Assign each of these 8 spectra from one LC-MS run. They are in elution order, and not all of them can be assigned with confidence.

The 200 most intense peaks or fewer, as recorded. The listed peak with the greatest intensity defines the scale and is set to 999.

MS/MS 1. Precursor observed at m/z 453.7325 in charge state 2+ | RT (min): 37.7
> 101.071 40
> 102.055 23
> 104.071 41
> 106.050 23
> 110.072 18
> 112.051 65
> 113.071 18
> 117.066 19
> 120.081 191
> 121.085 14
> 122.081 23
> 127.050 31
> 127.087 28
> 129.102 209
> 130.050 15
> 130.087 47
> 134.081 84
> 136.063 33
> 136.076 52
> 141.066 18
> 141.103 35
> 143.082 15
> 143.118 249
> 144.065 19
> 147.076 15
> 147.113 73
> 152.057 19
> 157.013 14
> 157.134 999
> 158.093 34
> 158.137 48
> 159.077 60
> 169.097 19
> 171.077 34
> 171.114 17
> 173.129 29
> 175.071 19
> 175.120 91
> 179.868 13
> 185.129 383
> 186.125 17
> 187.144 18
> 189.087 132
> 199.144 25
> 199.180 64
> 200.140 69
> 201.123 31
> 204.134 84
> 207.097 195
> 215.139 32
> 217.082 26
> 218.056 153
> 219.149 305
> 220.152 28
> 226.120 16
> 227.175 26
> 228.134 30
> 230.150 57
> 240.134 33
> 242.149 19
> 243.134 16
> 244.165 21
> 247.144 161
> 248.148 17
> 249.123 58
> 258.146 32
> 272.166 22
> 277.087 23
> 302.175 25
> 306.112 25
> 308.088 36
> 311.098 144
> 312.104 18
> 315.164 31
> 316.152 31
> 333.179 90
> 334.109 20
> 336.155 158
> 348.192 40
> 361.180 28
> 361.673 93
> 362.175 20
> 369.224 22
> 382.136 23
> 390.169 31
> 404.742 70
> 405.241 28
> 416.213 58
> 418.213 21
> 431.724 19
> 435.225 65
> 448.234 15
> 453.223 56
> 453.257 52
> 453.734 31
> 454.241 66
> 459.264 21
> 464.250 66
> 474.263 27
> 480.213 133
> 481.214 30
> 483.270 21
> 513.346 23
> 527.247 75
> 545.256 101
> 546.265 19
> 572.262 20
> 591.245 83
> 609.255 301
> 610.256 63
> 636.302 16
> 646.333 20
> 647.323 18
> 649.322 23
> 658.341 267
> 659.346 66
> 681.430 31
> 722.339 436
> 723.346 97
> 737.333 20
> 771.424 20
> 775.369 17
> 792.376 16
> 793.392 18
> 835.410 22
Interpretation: ALIEM[Oxidation]E[Carbamidomethyl]K - likely, 75%
Peak annotations: 102.06 [immonium E], 129.10 [y(1)-H2O], 130.09 [y(1)-NH3], 147.11 [y(1)], 157.13 [a(2)], 158.14 [a(2) isotope], 185.13 [b(2)], 315.16 [y(2)-H2O], 316.15 [y(2)-NH3], 333.18 [y(2)], 361.67 [y(5)^2+], 362.18 [y(5)^2+ isotope], 390.17 [IEM[Oxidation] internal], 416.21 [y(3)-CH4SO], 418.21 [y(6)^2+], 453.73 [precursor^2+], 480.21 [y(3)], 481.21 [y(3) isotope], 545.26 [y(4)-CH4SO], 591.25 [y(4)-H2O], 609.26 [y(4)], 610.26 [y(4) isotope], 658.34 [y(5)-CH4SO], 659.35 [y(5)-CH4SO isotope], 722.34 [y(5)], 723.35 [y(5) isotope], 771.42 [y(6)-CH4SO]

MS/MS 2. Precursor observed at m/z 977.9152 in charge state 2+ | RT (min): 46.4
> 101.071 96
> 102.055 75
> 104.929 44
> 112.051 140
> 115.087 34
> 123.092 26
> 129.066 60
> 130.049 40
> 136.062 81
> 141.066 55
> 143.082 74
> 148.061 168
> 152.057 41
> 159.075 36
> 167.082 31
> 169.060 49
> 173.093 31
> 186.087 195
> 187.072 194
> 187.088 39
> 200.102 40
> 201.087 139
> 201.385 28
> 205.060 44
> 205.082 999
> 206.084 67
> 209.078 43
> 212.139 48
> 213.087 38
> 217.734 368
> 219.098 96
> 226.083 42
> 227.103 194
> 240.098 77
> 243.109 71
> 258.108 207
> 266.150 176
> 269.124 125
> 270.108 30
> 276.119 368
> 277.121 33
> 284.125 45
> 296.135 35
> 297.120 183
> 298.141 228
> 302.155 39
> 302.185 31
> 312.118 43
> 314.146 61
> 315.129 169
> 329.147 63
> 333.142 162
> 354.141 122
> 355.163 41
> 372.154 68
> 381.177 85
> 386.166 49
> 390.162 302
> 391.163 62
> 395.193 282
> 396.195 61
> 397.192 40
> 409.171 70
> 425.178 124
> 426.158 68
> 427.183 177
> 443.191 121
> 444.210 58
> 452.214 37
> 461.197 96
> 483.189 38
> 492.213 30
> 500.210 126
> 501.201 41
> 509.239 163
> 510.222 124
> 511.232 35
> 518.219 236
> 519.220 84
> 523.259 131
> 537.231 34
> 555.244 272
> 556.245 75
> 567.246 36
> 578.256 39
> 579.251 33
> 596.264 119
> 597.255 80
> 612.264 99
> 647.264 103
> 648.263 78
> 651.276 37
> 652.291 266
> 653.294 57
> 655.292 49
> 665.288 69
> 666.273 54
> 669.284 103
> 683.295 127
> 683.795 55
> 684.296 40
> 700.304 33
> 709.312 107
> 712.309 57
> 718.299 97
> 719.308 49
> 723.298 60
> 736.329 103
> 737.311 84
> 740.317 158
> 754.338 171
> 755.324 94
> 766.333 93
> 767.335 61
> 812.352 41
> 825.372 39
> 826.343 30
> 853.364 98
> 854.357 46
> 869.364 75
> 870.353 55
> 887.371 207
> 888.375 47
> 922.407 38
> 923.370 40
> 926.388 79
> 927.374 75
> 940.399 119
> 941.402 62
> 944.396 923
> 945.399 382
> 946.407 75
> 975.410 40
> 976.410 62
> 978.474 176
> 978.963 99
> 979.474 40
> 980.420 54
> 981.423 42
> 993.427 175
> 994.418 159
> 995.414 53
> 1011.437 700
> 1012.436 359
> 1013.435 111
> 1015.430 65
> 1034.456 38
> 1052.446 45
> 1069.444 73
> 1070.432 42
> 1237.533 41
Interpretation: AADPPAENSSAPEAEQGGAE[Carbamidomethyl] - likely, 70%
Peak annotations: 101.07 [immonium Q], 102.06 [immonium E], 115.09 [a(2)], 129.07 [GA internal], 141.07 [SA-H2O internal], 143.08 [b(2)], 159.08 [SA internal], 173.09 [AE-CO internal], 186.09 [QG internal], 187.07 [y(1)-H2O], 201.09 [AE internal], 205.08 [y(1)], 206.08 [y(1) isotope], 213.09 [DP internal], 227.10 [PE internal], 240.10 [b(3)-H2O], 243.11 [QGG internal], 258.11 [b(3)], 266.15 [PPA internal], 276.12 [y(2)], 277.12 [y(2) isotope], 284.13 [ADP internal], 298.14 [PAE internal], 314.15 [QGGA internal], 315.13 [y(3)-H2O], 329.15 [AEQ internal], 333.14 [y(3)], 355.16 [b(4)], 372.15 [y(4)-H2O], 381.18 [ADPP internal], 386.17 [AEQG internal], 390.16 [y(4)], 391.16 [y(4) isotope], 395.19 [PPAE internal], 396.20 [PPAE internal isotope], 427.18 [PEAE internal], 452.21 [b(5)], 500.21 [y(5)-H2O], 518.22 [y(5)], 519.22 [y(5) isotope], 555.24 [PEAEQ internal], 556.25 [PEAEQ internal isotope], 596.26 [PPAENS internal], 612.26 [PEAEQG internal], 647.26 [y(6)], 648.26 [y(6) isotope], 652.29 [b(7)], 653.29 [b(7) isotope], 718.30 [y(7)], 719.31 [y(7) isotope], 766.33 [b(8)], 767.34 [b(8) isotope], 825.37 [a(9)], 853.36 [b(9)], 923.37 [b(10)-NH3], 926.39 [y(9)-H2O], 927.37 [y(9)-NH3], 940.40 [b(10)], 941.40 [b(10) isotope], 944.40 [y(9)], 945.40 [y(9) isotope], 946.41 [y(9) 2nd isotope], 993.43 [b(11)-H2O], 994.42 [b(11)-NH3], 995.41 [b(11)-NH3 isotope], 1011.44 [b(11)], 1012.44 [b(11) isotope], 1013.44 [b(11) 2nd isotope], 1015.43 [y(10)], 1237.53 [b(13)]

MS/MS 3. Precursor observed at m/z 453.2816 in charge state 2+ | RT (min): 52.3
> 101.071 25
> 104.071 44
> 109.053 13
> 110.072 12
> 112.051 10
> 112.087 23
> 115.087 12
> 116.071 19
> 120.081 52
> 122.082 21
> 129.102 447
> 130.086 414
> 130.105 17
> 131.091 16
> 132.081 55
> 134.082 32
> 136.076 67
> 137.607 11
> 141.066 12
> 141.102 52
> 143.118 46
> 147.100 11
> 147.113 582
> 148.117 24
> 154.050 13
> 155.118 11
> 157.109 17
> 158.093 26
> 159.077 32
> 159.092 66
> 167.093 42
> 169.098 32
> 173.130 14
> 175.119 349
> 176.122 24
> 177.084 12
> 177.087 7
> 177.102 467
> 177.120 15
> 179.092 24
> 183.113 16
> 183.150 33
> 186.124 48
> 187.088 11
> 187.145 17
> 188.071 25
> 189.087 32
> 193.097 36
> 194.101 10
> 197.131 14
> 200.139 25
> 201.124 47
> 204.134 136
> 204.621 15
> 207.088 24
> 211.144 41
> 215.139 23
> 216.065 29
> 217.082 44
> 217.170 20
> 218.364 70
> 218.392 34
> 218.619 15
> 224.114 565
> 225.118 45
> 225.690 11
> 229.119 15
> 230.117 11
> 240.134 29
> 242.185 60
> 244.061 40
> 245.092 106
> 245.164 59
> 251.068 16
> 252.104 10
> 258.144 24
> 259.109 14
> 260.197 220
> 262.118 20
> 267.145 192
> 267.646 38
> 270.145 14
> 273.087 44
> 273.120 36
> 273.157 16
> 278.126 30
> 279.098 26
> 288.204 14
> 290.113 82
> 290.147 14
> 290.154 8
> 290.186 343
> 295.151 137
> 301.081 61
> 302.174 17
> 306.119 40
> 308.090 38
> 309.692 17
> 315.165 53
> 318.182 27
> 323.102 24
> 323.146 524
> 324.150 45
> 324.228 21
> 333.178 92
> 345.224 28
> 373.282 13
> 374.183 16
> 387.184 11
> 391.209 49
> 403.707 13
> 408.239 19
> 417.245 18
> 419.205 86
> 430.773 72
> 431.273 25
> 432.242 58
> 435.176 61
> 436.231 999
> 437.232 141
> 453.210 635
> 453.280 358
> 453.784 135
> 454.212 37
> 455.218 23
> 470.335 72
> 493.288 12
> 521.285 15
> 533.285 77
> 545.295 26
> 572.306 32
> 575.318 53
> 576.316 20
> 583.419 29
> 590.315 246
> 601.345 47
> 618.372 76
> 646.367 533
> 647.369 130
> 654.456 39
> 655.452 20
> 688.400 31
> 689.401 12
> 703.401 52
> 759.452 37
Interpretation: not identified

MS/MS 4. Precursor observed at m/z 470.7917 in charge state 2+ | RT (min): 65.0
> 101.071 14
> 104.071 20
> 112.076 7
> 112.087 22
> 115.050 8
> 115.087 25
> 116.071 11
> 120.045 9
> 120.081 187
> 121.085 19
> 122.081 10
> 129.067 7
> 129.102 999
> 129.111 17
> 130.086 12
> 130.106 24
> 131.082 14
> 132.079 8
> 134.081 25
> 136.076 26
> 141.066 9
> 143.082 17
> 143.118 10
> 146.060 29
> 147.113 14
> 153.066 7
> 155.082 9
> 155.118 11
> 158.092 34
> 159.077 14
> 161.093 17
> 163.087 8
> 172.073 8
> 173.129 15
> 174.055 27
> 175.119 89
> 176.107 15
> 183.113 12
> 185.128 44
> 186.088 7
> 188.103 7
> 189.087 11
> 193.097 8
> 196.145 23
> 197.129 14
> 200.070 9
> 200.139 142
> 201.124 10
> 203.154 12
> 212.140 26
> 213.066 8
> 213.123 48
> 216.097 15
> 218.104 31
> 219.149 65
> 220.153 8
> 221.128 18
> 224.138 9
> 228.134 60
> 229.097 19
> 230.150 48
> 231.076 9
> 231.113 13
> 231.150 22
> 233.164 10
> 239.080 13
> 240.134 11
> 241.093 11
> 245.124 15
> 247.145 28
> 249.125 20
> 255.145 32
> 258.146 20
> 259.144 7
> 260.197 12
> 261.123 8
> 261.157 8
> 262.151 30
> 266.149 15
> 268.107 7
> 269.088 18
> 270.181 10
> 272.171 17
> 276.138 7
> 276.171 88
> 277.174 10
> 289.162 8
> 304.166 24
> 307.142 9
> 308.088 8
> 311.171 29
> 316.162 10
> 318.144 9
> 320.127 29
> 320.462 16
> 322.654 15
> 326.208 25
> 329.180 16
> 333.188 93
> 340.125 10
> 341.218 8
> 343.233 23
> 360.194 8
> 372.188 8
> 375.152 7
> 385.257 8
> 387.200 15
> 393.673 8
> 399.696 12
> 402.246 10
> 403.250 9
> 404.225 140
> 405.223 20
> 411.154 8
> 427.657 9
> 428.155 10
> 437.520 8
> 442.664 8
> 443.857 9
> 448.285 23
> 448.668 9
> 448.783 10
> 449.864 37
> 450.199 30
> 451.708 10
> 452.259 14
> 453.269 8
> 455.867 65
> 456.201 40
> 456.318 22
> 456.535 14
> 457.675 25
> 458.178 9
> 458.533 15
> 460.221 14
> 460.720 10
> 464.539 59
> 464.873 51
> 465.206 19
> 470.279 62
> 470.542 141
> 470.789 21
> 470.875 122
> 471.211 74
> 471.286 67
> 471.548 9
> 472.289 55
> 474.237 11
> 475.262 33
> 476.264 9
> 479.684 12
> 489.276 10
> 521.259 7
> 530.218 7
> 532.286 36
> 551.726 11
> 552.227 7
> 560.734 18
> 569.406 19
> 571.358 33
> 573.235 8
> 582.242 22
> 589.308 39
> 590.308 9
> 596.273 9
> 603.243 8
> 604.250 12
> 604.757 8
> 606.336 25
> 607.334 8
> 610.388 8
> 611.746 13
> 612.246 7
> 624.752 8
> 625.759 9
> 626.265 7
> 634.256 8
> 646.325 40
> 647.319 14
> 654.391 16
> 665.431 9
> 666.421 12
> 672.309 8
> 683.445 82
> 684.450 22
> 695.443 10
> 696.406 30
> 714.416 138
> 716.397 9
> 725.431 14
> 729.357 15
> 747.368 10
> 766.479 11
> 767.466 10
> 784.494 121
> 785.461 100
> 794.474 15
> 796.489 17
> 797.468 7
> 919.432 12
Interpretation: [Carbamidomethyl]-TVNIPVLK - possible, 40%
Peak annotations: 129.10 [y(1)-H2O], 130.09 [y(1)-NH3], 130.11 [y(1)-H2O isotope], 131.08 [a(1)], 147.11 [y(1)], 159.08 [b(1)], 230.15 [a(2)], 240.13 [b(2)-H2O], 258.15 [b(2)], 260.20 [y(2)], 372.19 [b(3)], 456.32 [y(4)], 569.41 [y(5)], 666.42 [y(6)-NH3], 683.45 [y(6)], 684.45 [y(6) isotope], 766.48 [a(7)], 794.47 [b(7)]

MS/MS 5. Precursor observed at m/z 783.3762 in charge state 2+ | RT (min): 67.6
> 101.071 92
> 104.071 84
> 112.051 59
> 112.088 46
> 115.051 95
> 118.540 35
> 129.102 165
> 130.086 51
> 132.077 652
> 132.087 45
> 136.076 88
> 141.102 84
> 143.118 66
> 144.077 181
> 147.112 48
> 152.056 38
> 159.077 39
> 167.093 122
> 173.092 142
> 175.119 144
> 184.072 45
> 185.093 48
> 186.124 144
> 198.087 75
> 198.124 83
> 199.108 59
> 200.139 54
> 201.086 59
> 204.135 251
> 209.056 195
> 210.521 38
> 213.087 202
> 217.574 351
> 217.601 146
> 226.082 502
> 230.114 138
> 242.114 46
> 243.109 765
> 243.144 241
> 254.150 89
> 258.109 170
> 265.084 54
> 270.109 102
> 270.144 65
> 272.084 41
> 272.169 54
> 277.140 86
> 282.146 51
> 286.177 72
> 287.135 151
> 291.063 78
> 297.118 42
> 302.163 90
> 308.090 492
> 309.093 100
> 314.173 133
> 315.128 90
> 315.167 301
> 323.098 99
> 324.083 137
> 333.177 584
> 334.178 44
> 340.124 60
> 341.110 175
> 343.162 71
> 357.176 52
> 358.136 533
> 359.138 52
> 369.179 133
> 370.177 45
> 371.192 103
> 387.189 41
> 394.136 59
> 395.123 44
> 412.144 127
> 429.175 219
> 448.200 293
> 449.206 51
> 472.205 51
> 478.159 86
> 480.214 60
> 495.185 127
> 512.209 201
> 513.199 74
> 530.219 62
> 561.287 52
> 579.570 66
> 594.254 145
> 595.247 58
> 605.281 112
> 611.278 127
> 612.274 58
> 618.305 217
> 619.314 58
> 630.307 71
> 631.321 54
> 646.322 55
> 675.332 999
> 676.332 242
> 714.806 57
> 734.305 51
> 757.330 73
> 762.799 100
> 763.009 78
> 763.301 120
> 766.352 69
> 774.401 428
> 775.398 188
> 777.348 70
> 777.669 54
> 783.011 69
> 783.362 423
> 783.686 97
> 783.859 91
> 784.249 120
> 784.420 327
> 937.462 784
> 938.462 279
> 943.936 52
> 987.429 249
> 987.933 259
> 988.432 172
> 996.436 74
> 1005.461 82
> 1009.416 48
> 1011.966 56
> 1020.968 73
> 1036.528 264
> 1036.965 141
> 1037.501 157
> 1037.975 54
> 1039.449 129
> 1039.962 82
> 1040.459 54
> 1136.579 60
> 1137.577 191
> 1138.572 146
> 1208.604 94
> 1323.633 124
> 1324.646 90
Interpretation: NQDATVYVGGLDE[Carbamidomethyl]K - likely, 70%
Peak annotations: 101.07 [immonium Q], 115.05 [GG internal], 129.10 [y(1)-H2O], 130.09 [y(1)-NH3], 136.08 [immonium Y], 147.11 [y(1)], 173.09 [AT internal], 226.08 [b(2)-NH3], 243.11 [b(2)], 315.13 [QDA internal], 315.17 [y(2)-H2O], 333.18 [y(2)], 334.18 [y(2) isotope], 340.12 [b(3)-H2O], 341.11 [b(3)-NH3], 343.16 [GGLD internal], 358.14 [b(3)], 359.14 [b(3) isotope], 387.19 [DATV internal], 412.14 [b(4)-NH3], 429.18 [b(4)], 448.20 [y(3)], 449.21 [y(3) isotope], 472.21 [GLDE[Carbamidomethyl] internal], 512.21 [b(5)-H2O], 513.20 [b(5)-NH3], 530.22 [b(5)], 561.29 [y(4)], 611.28 [b(6)-H2O], 618.31 [y(5)], 619.31 [y(5) isotope], 675.33 [y(6)], 676.33 [y(6) isotope], 774.40 [y(7)], 775.40 [y(7) isotope], 937.46 [y(8)], 938.46 [y(8) isotope], 1005.46 [b(10)], 1036.53 [y(9)], 1137.58 [y(10)], 1138.57 [y(10) isotope], 1208.60 [y(11)], 1323.63 [y(12)], 1324.65 [y(12) isotope]

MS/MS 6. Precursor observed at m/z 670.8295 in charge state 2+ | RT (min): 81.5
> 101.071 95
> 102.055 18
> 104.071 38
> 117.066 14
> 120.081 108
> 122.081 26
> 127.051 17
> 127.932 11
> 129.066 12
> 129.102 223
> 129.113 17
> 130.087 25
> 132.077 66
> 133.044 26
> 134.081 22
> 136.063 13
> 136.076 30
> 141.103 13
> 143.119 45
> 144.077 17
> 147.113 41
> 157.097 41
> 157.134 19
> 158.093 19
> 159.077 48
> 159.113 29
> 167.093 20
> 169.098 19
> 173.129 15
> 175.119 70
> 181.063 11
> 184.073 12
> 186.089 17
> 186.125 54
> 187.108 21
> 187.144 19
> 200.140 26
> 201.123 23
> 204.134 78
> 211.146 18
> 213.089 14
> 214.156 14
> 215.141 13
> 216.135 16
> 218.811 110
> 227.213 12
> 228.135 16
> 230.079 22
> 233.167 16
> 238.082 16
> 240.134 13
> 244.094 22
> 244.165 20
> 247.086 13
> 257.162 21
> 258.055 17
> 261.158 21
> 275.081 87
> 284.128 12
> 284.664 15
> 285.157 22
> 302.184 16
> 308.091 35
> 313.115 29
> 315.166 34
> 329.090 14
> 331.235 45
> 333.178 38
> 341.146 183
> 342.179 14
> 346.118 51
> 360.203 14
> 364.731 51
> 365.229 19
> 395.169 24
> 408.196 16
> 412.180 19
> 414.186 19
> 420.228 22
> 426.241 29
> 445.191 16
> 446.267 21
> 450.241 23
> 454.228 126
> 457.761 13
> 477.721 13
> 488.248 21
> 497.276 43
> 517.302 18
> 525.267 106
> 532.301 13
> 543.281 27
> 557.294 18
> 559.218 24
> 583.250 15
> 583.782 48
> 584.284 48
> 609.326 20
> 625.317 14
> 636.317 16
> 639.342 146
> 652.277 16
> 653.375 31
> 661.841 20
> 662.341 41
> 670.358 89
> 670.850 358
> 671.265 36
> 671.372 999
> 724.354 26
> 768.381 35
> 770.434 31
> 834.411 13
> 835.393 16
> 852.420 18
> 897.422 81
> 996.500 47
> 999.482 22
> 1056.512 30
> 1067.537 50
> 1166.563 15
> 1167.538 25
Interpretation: GVQGFQDYIE[Carbamidomethyl]K - likely, 75%
Peak annotations: 101.07 [immonium Q], 120.08 [immonium F], 129.10 [a(2)], 130.09 [y(1)-NH3], 136.08 [immonium Y], 147.11 [y(1)], 157.10 [b(2)], 257.16 [a(3)], 285.16 [b(3)], 315.17 [y(2)-H2O], 333.18 [y(2)], 342.18 [b(4)], 446.27 [y(3)], 583.78 [y(9)-H2O^2+], 584.28 [y(9)-H2O^2+ isotope], 609.33 [y(4)], 724.35 [y(5)], 834.41 [y(6)-H2O], 835.39 [y(6)-NH3], 852.42 [y(6)], 999.48 [y(7)], 1056.51 [y(8)], 1166.56 [y(9)-H2O], 1167.54 [y(9)-NH3]

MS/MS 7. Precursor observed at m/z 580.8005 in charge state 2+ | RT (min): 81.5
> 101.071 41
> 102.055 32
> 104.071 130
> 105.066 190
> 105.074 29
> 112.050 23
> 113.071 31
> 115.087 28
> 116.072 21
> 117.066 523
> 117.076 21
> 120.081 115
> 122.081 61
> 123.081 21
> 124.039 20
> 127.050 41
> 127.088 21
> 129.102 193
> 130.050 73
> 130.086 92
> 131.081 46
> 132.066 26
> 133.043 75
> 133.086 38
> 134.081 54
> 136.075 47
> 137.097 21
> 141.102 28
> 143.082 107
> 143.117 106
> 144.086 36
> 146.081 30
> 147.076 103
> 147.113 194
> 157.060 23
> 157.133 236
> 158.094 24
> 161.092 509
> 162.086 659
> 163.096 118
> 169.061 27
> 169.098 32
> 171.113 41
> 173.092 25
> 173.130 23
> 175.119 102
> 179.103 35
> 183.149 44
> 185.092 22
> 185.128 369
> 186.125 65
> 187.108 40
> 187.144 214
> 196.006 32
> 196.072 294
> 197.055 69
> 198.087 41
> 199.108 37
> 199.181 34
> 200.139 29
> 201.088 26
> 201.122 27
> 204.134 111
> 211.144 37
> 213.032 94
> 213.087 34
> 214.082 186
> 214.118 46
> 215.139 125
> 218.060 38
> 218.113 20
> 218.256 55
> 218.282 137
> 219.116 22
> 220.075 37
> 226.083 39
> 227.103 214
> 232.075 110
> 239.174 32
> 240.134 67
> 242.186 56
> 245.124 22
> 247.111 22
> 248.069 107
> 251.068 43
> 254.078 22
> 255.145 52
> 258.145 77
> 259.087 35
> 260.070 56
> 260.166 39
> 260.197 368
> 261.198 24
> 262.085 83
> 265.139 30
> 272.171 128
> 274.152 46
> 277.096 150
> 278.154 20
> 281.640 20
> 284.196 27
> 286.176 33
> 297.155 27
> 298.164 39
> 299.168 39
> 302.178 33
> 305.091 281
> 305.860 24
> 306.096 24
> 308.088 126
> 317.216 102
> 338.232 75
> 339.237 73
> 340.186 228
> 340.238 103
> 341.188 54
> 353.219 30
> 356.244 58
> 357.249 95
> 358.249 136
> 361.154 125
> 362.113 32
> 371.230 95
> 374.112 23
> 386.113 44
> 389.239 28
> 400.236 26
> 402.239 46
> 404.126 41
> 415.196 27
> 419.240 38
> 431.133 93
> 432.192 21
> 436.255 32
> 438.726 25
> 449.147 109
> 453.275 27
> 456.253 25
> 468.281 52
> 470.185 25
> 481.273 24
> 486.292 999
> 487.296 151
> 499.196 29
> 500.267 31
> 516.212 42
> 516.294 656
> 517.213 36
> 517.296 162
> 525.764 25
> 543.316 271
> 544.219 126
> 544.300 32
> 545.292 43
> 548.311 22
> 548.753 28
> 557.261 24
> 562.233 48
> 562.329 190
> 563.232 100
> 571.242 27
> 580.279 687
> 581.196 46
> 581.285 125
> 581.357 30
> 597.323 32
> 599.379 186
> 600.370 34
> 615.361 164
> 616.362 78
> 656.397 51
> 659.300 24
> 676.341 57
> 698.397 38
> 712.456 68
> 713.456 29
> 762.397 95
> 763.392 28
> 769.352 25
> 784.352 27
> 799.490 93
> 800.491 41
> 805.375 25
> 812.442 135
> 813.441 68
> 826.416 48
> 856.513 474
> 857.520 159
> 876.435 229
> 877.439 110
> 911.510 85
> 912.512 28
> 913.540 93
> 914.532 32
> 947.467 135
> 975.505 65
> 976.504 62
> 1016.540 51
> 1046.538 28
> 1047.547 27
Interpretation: [Carbamidomethyl]-SC[Carbamidomethyl]GSLLPELK - likely, 75%
Peak annotations: 102.06 [immonium E], 117.07 [a(1)], 129.10 [y(1)-H2O], 130.09 [y(1)-NH3], 133.04 [immonium C(cam)], 147.11 [y(1)], 240.13 [GSL-H2O internal], 242.19 [y(2)-H2O], 258.15 [GSL internal], 260.20 [y(2)], 261.20 [y(2) isotope], 277.10 [a(2)], 305.09 [b(2)], 306.10 [b(2) isotope], 340.19 [LPE internal], 341.19 [LPE internal isotope], 362.11 [b(3)], 371.23 [y(3)-H2O], 389.24 [y(3)], 431.13 [b(4)-H2O], 449.15 [b(4)], 468.28 [y(4)-H2O], 486.29 [y(4)], 487.30 [y(4) isotope], 500.27 [y(9)-NH3^2+], 544.22 [b(5)-H2O], 562.23 [b(5)], 599.38 [y(5)], 712.46 [y(6)], 713.46 [y(6) isotope], 799.49 [y(7)], 800.49 [y(7) isotope], 856.51 [y(8)], 857.52 [y(8) isotope], 1016.54 [y(9)]

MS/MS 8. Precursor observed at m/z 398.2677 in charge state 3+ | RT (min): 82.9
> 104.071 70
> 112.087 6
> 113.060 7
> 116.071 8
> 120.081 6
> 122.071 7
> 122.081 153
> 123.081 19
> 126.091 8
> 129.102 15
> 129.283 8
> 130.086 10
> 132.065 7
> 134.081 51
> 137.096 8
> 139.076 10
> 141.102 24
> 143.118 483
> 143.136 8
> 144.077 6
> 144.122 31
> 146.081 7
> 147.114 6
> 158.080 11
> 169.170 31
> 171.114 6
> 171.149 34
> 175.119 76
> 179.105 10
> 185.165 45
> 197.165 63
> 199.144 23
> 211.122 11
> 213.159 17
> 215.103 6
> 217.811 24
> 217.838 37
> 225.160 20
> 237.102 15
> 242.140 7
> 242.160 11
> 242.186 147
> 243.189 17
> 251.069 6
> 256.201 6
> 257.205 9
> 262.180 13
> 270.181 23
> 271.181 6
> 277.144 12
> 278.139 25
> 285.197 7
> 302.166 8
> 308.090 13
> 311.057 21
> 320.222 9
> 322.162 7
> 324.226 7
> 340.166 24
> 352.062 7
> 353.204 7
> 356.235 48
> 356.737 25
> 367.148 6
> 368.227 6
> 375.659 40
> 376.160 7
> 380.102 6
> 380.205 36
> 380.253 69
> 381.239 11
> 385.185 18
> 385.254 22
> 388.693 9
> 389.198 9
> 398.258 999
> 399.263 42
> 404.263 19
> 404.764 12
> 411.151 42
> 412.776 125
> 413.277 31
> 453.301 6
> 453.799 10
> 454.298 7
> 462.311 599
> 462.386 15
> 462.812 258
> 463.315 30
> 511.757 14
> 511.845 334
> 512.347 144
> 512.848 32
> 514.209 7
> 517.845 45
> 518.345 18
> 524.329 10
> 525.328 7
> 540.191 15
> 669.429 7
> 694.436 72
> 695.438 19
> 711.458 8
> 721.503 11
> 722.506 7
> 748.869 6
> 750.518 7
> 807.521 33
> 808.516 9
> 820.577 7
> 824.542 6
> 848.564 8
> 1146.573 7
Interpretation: [Carbamidomethyl]-LVVLGIRPIR - probable, 85%
Mass error: -0.2 ppm | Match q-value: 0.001 | Residues the ladder does not order: G5-R7
Peak annotations: 112.09 [immonium R-NH3], 143.12 [a(1)], 144.12 [a(1) isotope], 171.11 [b(1)], 171.15 [VV-CO internal], 175.12 [y(1)], 185.17 [VL-CO internal], 199.14 [VV internal], 213.16 [VL internal], 242.19 [a(2)], 243.19 [a(2) isotope], 270.18 [b(2)], 271.18 [b(2) isotope], 356.24 [y(6)^2+], 356.74 [y(6)^2+ isotope], 368.23 [y(3)-NH3], 385.25 [y(3)], 404.26 [y(7)-NH3^2+], 404.76 [y(7)-NH3^2+ isotope], 412.78 [y(7)^2+], 413.28 [y(7)^2+ isotope], 453.30 [b(8)^2+], 453.80 [y(8)-NH3^2+], 454.30 [y(8)-NH3^2+ isotope], 462.31 [y(8)^2+], 462.81 [y(8)^2+ isotope], 463.32 [y(8)^2+ 2nd isotope], 511.85 [y(9)^2+], 512.35 [y(9)^2+ isotope], 512.85 [y(9)^2+ 2nd isotope], 524.33 [y(4)-NH3], 525.33 [y(4)-NH3 isotope], 694.44 [y(6)-NH3], 695.44 [y(6)-NH3 isotope], 711.46 [y(6)], 807.52 [y(7)-NH3], 824.54 [y(7)]

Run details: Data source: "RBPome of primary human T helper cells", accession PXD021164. The origin of the sample is Homo sapiens. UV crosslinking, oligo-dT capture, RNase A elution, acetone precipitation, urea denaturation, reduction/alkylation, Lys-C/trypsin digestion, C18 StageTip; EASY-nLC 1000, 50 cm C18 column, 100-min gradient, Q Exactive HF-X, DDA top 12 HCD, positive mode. enzyme=trypsin. Spectra were acquired by HCD fragmentation.